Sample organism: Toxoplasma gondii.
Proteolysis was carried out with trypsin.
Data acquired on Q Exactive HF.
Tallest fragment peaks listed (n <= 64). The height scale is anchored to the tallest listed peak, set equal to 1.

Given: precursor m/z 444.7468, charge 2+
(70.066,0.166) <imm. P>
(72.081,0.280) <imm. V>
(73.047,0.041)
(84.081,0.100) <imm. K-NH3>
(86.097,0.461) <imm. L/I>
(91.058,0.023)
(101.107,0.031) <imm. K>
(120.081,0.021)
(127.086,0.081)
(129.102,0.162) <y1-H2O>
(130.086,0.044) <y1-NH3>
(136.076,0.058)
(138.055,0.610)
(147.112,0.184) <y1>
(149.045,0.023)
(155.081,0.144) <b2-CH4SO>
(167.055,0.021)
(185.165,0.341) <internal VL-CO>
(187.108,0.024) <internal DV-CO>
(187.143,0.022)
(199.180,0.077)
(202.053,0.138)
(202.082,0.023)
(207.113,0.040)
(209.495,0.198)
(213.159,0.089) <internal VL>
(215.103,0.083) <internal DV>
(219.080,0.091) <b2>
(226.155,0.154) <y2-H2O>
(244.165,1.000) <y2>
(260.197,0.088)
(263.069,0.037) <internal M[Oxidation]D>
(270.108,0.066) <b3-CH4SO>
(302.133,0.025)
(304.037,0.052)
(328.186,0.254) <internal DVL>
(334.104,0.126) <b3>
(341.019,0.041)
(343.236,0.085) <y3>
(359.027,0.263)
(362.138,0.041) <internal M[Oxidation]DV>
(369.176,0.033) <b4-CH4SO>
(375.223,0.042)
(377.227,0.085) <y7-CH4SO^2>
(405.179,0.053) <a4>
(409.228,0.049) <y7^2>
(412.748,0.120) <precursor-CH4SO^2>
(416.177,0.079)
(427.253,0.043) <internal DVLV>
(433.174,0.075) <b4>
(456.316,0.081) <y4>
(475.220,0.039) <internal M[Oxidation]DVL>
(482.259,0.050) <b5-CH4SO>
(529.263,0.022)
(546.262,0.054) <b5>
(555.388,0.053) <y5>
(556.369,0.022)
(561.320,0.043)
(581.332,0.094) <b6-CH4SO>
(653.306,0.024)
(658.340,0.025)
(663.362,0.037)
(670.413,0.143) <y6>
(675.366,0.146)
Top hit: AM[Oxidation]DVLVPK (confident)
PTMs: oxidation on M2
Calculated monoisotopic mass: 887.4786 Da
Precursor mass error: +0.5 ppm
Matched intensity: 68%
Bond coverage: 7 of 7
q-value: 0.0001
Taxon: Toxoplasma gondii
Residues the ladder does not order: none